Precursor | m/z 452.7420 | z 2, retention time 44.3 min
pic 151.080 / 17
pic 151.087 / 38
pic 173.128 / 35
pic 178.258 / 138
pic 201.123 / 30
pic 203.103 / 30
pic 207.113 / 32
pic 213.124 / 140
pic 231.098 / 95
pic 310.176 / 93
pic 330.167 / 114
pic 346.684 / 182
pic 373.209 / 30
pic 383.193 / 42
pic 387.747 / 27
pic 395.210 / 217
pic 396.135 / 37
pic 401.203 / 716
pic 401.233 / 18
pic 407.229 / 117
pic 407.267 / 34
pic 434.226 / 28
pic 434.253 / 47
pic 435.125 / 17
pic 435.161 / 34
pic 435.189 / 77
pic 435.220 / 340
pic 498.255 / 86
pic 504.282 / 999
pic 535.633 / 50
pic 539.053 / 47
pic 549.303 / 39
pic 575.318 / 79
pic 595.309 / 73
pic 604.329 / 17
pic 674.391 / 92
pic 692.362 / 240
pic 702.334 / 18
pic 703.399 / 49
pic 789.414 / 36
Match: TEVAPPPPP [99%]
Modifications: none
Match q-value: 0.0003
Source protein: Chromodomain-helicase-DNA-binding protein 4 (CHD4, Q14839)
Taxon: Homo sapiens
Neutral mass: 903.469 Da
Ions assigned: y2 = 213.124, y3 = 310.176, y4 = 407.229, y5 = 504.282, y6 = 575.318, y7 = 674.391, b2 = 231.098, b3 = 330.167, b4 = 401.203, b5 = 498.255, b6 = 595.309, b7 = 692.362, b8 = 789.414, b4-H2O = 383.193, a2 = 203.103, a4 = 373.209

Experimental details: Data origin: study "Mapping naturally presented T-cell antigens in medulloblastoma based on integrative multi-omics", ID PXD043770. The sample was obtained from Homo sapiens. Sample conditions: material: brain tumor tissue; clinical group: medulloblastoma; extract: HLA class I immunoprecipitation (W6/32). Note that the peptides were measured with no protease digestion. Setup: Orbitrap Fusion Lumos, CID.